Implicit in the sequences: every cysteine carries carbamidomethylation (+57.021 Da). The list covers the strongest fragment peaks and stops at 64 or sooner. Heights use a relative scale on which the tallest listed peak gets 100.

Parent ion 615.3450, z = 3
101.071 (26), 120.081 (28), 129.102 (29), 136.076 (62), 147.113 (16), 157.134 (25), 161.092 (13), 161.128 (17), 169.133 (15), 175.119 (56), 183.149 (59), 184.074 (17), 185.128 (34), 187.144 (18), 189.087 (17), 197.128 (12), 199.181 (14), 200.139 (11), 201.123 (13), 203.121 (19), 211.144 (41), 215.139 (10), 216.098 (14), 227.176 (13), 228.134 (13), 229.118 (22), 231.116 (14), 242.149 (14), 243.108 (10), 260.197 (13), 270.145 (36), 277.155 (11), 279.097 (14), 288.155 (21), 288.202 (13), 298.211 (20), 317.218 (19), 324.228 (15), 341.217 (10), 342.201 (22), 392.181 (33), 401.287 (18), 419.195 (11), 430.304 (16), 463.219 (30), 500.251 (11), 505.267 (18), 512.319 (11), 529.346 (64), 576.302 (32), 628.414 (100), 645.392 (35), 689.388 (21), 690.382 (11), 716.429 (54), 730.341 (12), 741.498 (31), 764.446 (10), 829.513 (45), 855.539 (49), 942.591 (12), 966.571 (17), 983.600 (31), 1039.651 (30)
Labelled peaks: 175.119 is y1 +R, 288.202 is y2 +I, 401.287 is y3 +L, 529.346 is y4 +Q, 628.414 is y5 +V, 741.498 is y6 +L, 855.539 is y7 +N, 983.600 is y8 +Q, 189.087 is b2 +TS, 288.155 is b3 +V, 419.195 is b4 +M, 512.319 is y4-NH3, 966.571 is y8-NH3, 270.145 is b3-H2O, 500.251 is b5-H2O, 730.341 is b7-H2O, 161.092 is a2, 341.217 is internal-LVQ, 101.071 is imm Q
Call: TSVMVETIQNLVQLIR (prob. 0.99)
Chemical formula: C80H142N22O25S
Precursor error: -5.7 ppm
Share of listed intensity explained: 35%
Backbone bonds with an ion: 11 of 15
Organism: Neurospora crassa
Neutral mass: 1843.013 Da
Order not fixed by the main ion series: T1-S2, V5-I8

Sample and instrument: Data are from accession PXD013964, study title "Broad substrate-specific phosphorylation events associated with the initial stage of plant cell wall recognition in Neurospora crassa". organism=Neurospora crassa. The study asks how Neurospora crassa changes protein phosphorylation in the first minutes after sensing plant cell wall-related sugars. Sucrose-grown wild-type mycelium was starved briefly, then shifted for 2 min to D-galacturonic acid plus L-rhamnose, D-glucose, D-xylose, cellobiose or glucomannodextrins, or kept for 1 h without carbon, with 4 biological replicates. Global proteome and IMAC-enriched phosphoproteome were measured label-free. Experimental condition: strain: FGSC 2489; genotype: wild type; medium: Vogel's salts, pre-grown on 2% sucrose; treatment: glucomannodextrins; dose: 2 mM; time: 2 minute. Protein digestion was performed with trypsin. The instrument in this experiment was Q Exactive.